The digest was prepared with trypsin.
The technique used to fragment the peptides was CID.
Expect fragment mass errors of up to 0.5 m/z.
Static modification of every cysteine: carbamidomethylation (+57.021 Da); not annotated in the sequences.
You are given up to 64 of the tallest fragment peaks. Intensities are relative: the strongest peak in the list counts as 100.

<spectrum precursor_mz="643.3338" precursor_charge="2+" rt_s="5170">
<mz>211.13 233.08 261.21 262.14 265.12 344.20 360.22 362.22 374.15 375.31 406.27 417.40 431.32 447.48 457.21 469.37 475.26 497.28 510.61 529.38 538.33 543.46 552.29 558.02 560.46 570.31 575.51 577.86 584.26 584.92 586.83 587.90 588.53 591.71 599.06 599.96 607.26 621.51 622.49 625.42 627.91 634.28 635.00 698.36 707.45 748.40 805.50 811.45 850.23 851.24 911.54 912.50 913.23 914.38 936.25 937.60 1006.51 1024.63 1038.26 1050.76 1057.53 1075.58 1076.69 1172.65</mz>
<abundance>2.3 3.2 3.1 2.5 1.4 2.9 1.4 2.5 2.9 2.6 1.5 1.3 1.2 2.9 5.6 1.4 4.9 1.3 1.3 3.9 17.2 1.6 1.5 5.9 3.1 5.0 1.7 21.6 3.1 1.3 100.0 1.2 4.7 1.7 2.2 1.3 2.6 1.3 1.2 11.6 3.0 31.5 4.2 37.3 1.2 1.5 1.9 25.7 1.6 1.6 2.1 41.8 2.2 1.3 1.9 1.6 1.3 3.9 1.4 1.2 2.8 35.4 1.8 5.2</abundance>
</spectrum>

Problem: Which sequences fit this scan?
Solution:
  LPYTLCYISR (confidence 99%)

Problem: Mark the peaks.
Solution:
211.13	b2
374.15	b3
375.31	y3
457.21	b4-H2O
475.26	b4
529.38	y8-H2O^2+
538.33	y4
560.46	a5
570.31	b5-H2O
577.86	y9-H2O^2+
586.83	y9^2+
588.53	b5
634.28	prec-H2O^2+
698.36	y5
811.45	y6
911.54	b7
912.50	y7
1024.63	b8
1057.53	y8-H2O
1075.58	y8
1076.69	y8 isotope
1172.65	y9

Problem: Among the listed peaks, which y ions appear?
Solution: y3, y4, y5, y6, y7, y8 and y9.

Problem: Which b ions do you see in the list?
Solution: b2, b3, b4, b5, b7 and b8.

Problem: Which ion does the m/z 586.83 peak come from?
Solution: m/z: 586.83 | Ion: y9^2+ | Description: the last 9 residues (PYTLCYISR), charge 2+